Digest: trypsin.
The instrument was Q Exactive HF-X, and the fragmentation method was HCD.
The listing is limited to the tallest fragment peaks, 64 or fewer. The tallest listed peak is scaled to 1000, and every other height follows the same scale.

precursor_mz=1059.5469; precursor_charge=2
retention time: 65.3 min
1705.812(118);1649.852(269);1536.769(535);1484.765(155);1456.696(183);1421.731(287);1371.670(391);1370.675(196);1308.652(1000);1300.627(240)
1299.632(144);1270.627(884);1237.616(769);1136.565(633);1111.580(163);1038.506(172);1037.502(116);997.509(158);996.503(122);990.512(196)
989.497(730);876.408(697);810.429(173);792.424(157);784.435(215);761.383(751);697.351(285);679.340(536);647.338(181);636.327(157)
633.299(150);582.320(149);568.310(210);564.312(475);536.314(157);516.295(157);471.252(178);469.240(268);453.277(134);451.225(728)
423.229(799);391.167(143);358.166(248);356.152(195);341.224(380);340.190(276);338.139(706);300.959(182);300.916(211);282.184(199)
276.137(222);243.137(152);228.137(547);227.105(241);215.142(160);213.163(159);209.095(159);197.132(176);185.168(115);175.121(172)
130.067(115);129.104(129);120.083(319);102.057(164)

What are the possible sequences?
EPEIIDIATFLN[Deamidated]NMGANVR
Probability: 98%

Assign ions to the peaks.
- 175.121: y1
- 516.295: y5
- 647.338: y6
- 761.383: y7
- 876.408: y8
- 989.497: y9
- 1136.565: y10
- 1237.616: y11
- 1308.652: y12
- 1421.731: y13
- 1536.769: y14
- 1649.852: y15
- 227.105: b2
- 356.152: b3
- 469.240: b4
- 582.320: b5
- 697.351: b6
- 810.429: b7
- 209.095: b2-18
- 338.139: b3-18
- 451.225: b4-18
- 564.312: b5-18
- 679.340: b6-18
- 792.424: b7-18
- 1111.580: b10-18
- 102.057: a1
- 215.142: int(EI-28)
- 243.137: int(EI)
- 340.190: int(PEI)
- 453.277: int(PEII)
- 471.252: int(EIID)
- 120.083: imm(F)

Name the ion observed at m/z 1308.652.
The m/z 1308.652 peak is y12, meaning the last 12 residues (ATFLNNMGANVR), charge 1+.

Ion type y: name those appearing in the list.
y1, y5, y6, y7, y8, y9, y10, y11, y12, y13, y14 and y15.

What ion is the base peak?
mz=1308.652; ion=y12; description=the last 12 residues (ATFLNNMGANVR), charge 1+